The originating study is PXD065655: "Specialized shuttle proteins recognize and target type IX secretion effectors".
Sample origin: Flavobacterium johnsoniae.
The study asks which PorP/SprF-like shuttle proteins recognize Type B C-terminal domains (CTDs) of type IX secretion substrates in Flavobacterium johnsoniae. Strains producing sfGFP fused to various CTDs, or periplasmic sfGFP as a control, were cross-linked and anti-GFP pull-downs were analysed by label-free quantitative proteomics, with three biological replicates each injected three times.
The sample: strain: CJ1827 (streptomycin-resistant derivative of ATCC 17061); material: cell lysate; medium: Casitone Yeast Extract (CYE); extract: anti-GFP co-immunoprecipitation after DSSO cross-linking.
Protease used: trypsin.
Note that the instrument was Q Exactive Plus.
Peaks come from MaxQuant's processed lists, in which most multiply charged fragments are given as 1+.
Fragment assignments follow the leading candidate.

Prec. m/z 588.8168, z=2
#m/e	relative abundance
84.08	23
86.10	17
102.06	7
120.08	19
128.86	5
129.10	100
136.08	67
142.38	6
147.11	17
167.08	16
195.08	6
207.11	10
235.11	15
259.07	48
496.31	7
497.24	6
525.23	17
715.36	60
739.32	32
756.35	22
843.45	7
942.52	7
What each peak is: {"y1-18": 129.10, "y6": 715.36, "imm K-17": 84.08, "imm F": 120.08, "y1": 147.11, "b2": 235.11, "a2": 207.11, "y7": 843.45, "imm E": 102.06, "y8": 942.52}
Top hit: FSVKPVENEK, 90%
Modified residues: none
Elemental formula: C53H85N13O17
Calculated mass: 1175.6186 Da
Error: +0.3 ppm
Backbone bonds with an ion: 4 of 9
Protein: Peptidase M1 membrane alanine aminopeptidase domain-containing protein (SAMN05444388_104142, A0A1M5MDU4)
Residues: 710-719
Taxon: Flavobacterium johnsoniae
Neutral mass: 1175.619 Da